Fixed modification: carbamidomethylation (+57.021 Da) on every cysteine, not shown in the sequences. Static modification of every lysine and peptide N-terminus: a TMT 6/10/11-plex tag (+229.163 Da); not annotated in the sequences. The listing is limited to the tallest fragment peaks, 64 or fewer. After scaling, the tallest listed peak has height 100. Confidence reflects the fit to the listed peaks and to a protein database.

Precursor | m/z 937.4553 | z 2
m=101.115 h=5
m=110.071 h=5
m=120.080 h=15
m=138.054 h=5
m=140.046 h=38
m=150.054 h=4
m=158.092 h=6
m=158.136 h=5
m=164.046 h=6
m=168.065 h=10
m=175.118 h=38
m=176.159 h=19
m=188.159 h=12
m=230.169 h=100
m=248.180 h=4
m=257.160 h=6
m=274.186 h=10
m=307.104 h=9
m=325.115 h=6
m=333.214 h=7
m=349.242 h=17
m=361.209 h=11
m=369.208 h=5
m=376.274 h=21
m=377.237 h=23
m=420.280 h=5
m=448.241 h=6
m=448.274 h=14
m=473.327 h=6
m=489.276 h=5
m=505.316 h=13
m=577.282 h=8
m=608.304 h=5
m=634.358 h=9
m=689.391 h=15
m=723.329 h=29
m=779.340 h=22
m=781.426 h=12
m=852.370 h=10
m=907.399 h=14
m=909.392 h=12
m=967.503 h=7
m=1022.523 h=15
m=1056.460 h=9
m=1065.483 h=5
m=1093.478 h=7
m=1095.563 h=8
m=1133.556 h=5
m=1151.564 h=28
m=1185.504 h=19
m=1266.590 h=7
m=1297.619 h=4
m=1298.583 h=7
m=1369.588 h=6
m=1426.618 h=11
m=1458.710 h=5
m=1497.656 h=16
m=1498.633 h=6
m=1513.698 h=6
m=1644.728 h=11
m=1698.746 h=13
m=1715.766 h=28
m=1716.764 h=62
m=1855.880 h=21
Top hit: FACDEGFELSGSAVR
Est. probability: 0.99
Modifications: only the fixed ones | Chemical formula: C78[13C]4H125N20[15N]O27S | Calculated monoisotopic mass: 1872.8879 Da | Matched intensity: 49% | Bonds covered: 12 of 14 | From protein: Sushi domain-containing protein (NEMVEDRAFT_v1g20002, A7SIF8) | Protein positions: 455-469 | Measured neutral mass: 1872.896 Da
Peaks accounted for: 230.169 -> whole tag, 175.118 -> y1+, 723.329 -> b4+, 1151.564 -> y11+, 377.237 -> b1+, 1185.504 -> b8+, 349.242 -> a1+, 1497.656 -> y14+, 689.391 -> y7+, 1022.523 -> y10+, 120.080 -> immonium F, 448.274 -> b2+, 909.392 -> b6+, 1426.618 -> y13+, 274.186 -> y2+, 852.370 -> b5+, 1056.460 -> b7+, 1298.583 -> b9+, 1266.590 -> y12+, 158.092 -> y1-NH3+, 257.160 -> y2-NH3+, 489.276 -> y5+, 608.304 -> b3+, 420.280 -> a2+, 1133.556 -> y11-H2O+

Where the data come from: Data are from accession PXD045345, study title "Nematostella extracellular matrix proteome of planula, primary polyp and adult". Taxonomy: Nematostella vectensis. Conditions of this sample: material: decellularized mesoglea (extracellular matrix). Digest: trypsin. Mass spectrometer: Q Exactive.